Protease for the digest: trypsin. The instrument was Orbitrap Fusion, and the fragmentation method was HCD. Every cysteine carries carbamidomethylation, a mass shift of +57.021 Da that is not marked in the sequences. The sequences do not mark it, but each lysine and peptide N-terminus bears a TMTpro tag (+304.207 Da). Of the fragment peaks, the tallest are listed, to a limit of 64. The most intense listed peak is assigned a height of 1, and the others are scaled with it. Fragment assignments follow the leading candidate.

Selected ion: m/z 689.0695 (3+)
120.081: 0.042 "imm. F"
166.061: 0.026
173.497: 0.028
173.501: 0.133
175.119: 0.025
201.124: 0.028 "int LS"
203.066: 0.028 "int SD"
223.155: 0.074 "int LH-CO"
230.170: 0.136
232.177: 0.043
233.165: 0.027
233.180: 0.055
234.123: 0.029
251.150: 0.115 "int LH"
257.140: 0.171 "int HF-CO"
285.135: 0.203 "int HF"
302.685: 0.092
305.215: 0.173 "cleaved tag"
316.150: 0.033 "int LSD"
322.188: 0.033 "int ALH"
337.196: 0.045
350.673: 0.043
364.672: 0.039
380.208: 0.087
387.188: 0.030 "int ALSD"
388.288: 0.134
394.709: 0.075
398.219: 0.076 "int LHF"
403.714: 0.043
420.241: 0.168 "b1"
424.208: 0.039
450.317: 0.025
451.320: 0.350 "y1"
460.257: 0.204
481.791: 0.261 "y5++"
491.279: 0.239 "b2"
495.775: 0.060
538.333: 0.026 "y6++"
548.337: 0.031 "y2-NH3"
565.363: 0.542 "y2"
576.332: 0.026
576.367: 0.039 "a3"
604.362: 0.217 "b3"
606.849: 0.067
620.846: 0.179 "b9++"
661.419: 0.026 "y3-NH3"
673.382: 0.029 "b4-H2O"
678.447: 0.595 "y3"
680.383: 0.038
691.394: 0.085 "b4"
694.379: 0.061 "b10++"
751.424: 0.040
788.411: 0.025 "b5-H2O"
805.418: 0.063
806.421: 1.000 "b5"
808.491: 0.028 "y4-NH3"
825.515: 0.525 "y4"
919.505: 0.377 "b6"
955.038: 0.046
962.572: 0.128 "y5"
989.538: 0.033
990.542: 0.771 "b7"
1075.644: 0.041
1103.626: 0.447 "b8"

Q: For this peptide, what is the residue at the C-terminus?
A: K = lysine.

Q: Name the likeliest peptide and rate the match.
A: DALSDLALHFLNK
P(correct): 99%

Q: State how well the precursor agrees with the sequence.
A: Theoretical m/z 689.0694; mass error +0.1 ppm.

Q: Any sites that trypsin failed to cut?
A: Count: 0.

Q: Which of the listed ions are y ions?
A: y1, y2, y3, y4, y5 and y6.

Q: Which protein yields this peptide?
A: T-complex protein 1 subunit delta (Cct4, Q7TPB1), residues 307 to 319.